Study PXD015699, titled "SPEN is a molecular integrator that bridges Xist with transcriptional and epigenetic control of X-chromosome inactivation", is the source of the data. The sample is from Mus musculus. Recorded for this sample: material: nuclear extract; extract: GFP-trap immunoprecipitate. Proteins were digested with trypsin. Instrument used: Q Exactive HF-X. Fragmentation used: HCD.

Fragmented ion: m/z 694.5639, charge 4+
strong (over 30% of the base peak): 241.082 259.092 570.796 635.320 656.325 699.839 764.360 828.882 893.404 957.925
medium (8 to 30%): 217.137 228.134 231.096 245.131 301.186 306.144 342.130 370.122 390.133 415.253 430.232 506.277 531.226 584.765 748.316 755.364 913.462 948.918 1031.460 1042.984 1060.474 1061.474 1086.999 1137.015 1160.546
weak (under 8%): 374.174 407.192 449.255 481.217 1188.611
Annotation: y(8)++ at 449.255, y(9)++ +N at 506.277, y(10)++ +E at 570.796, y(11)++ +E at 635.320, y(12)++ +E at 699.839, y(13)++ +E at 764.360, y(14)++ +E at 828.882, y(15)++ +E at 893.404, y(16)++ +E at 957.925, y(18)++ +GI at 1042.984, y(20)++ +TS at 1137.015, b(2) +IM at 245.131, b(3) +E at 374.174, b(7) at 748.316, y(16)-H2O++ at 948.918, a(2) at 217.137, internal-ET at 231.096, internal-EE-H2O at 241.082, internal-EE at 259.092, internal-MEE at 390.133
Best hit: IMEETSGIEEEEEEENTTAVHGRR, almost certain
Modifications: none; Formula: C111H179N33O48S; Calculated monoisotopic mass: 2774.2301 Da; Mass error: -1.3 ppm; Share of listed intensity explained: 72%; Cleavages seen: 14 of 23; Protein: Bromodomain adjacent to zinc finger domain protein 2A (Baz2a, Q91YE5); Location: 1037-1060; Residues the ladder does not order: I1-M2, T5-S6, T17-R24
Likely co-fragmented peptide: SAFTMHVEAGHSAVPEEGPK (3+), giving y(3) at 301.186, b(3) at 306.144, b(4) at 407.192, y(4) at 430.232, y(6) at 656.325, y(9) at 913.462, b(10) at 1031.460